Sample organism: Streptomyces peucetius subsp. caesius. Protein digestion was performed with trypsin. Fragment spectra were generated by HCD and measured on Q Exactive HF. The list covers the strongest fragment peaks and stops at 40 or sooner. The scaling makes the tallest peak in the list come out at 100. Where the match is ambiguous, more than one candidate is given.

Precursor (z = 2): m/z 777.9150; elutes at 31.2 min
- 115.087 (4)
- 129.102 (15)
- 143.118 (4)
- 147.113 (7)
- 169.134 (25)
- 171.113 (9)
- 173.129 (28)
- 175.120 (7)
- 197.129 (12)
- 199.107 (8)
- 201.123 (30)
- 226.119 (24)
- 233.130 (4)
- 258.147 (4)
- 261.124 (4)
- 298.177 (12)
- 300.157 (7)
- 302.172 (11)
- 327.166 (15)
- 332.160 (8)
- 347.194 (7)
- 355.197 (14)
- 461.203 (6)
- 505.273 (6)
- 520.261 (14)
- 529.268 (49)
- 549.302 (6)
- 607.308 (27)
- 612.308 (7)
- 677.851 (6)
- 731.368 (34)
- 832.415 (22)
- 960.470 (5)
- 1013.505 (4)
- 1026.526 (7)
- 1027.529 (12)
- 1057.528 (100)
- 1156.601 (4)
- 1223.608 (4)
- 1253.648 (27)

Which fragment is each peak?
175.120 y1+
505.273 y5+
731.368 y7+
832.415 y8+
960.470 y9+
1057.528 y10+
529.268 y10++
1156.601 y11+
1253.648 y12+
677.851 y13++
201.123 b2+
302.172 b3+
520.261 y10-H2O++
173.129 a2+
169.134 internal PV-CO
171.113 internal TP-CO
197.129 internal PV
199.107 internal TP
226.119 internal PQ
298.177 internal TPV
327.166 internal PQT

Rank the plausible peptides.
SITPVPQTPETGTAR, almost certain, 99%

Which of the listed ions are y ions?
y1, y5, y7, y8, y9, y10, y11, y12 and y13.

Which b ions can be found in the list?
b2 and b3.